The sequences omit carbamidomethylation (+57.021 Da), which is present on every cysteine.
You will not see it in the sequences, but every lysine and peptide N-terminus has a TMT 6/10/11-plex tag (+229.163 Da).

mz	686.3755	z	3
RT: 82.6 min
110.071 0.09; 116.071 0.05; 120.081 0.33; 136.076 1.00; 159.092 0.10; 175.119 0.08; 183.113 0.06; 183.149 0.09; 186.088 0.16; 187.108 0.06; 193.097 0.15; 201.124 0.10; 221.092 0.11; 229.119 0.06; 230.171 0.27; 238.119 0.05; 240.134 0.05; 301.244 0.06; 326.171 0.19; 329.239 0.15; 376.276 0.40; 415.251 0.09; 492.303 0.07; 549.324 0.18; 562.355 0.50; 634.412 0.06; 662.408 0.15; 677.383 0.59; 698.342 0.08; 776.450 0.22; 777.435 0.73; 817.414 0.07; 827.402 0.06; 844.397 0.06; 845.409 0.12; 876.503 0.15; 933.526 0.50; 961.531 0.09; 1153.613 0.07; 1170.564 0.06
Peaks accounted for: y1 = 376.276, y2 = 562.355, y3 = 677.383, y4 = 776.450, y6 = 961.531, b1 = 329.239, b2 = 492.303, b3 = 549.324, b4 = 662.408, b5 = 777.435, b6 = 876.503, b7 = 933.526, b9 = 1153.613, a1 = 301.244, a4 = 634.412, int GQ = 186.088, int YG-CO = 193.097, int ID-CO = 201.124, int YG = 221.092, int ID = 229.119, Y immonium = 136.076, W immonium = 159.092, tag ion = 230.171
Shortlist:
  VYGIDVGYGQVDWK 0.99
Molecular formula: C91[13C]8H147N19[15N]2O26
Explained intensity: 79%
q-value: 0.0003
Neutral mass: 2056.105 Da
Residues whose order the peaks leave open: none

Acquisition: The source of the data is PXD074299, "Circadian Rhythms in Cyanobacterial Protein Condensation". Sample species: Synechococcus elongatus PCC 7942 = FACHB-805. Sample conditions: strain: PCC 7942; time: dawn; extract: insoluble pellet fraction. The digest was prepared with trypsin. Setup: Orbitrap Fusion Lumos, HCD.